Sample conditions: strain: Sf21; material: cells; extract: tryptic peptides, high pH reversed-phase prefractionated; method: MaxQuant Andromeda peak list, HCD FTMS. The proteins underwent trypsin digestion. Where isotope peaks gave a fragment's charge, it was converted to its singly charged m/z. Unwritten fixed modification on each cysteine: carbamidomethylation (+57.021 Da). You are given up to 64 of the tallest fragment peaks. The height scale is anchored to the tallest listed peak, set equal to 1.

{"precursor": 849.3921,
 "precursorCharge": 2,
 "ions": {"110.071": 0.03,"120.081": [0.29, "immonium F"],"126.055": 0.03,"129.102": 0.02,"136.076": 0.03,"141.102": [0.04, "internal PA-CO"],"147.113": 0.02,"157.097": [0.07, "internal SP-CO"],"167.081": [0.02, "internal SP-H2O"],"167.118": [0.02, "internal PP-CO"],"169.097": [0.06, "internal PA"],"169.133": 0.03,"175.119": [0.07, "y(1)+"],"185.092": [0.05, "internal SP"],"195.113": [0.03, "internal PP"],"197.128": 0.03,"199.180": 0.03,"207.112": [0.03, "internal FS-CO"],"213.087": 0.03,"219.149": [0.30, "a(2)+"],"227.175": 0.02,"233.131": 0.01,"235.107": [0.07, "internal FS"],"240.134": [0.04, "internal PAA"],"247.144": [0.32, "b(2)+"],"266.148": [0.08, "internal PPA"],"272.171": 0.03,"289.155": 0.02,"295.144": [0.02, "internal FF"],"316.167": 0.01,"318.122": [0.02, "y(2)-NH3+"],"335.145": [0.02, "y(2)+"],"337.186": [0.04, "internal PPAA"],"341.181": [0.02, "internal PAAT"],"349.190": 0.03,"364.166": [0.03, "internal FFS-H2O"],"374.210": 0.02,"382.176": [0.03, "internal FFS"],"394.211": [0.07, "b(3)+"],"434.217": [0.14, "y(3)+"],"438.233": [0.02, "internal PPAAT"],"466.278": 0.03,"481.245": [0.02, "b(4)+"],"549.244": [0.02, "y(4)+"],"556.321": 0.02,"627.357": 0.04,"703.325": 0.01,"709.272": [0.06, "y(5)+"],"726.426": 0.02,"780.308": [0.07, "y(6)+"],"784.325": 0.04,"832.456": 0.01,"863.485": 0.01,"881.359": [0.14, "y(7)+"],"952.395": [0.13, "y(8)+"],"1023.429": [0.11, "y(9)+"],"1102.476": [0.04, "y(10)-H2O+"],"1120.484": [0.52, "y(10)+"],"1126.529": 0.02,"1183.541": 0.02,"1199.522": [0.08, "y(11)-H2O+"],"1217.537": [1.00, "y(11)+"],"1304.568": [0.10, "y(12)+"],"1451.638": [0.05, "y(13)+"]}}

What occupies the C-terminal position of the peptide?
Arginine, written R.

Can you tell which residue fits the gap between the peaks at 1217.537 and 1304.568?
Peak-to-peak difference 87.031; matches serine (S), residue mass 87.032.

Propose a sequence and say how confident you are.
VFFSPPAATACDVCR, 99%

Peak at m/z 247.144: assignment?
m/z: 247.144 | Ion: b(2)+ | Description: the first 2 residues (VF), charge 1+

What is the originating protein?
TEP1-F (LOC118278831, A0A9R0DS59, Spodoptera frugiperda), residues 1377 to 1391.

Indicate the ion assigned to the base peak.
m/z 1217.537 is y(11)+: the last 11 residues (PPAATACDVCR), charge 1+.

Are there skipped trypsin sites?
It has none.